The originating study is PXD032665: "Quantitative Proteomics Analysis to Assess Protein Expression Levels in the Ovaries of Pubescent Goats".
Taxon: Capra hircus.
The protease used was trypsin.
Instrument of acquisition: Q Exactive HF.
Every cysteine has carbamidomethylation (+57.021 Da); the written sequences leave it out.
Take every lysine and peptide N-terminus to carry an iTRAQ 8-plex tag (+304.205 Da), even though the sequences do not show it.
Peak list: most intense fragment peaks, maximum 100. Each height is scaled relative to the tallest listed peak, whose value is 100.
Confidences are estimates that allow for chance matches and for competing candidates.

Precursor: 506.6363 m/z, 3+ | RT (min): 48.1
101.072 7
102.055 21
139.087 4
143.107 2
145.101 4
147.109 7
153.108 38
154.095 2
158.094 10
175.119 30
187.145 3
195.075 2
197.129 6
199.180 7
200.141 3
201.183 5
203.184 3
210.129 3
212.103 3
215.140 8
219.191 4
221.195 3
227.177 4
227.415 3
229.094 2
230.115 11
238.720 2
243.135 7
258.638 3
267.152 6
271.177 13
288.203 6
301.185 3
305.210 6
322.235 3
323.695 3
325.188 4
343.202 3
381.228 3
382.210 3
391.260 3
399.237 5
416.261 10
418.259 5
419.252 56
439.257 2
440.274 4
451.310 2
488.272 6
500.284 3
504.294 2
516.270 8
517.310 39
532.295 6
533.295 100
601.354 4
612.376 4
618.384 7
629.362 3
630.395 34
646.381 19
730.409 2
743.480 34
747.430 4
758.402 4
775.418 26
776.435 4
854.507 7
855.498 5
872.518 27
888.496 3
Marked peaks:
175.119  y1+
288.203  y2+
416.261  y3+
517.310  y4+
630.395  y5+
743.480  y6+
872.518  y7+
419.252  b1+
533.295  b2+
646.381  b3+
775.418  b4+
888.496  b5+
158.094  y1-NH3+
271.177  y2-NH3+
399.237  y3-NH3+
500.284  y4-NH3+
612.376  y5-H2O+
854.507  y7-H2O+
855.498  y7-NH3+
516.270  b2-NH3+
629.362  b3-NH3+
758.402  b4-NH3+
391.260  a1+
618.384  a3+
747.430  a4+
187.145  int LT-CO
197.129  int LT-H2O
199.180  int LL-CO
212.103  int TQ-H2O
215.140  int LT
227.177  int LL
230.115  int TQ
243.135  int LE
101.072  Q immonium
102.055  E immonium
305.210  tag ion
Candidate: NNLELLTQLR, near certain
Mods: only the fixed ones; Mass error: -0.6 ppm; Intensity explained: 78%; Backbone bonds with an ion: 9 of 9; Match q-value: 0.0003; Residues whose order the peaks leave open: none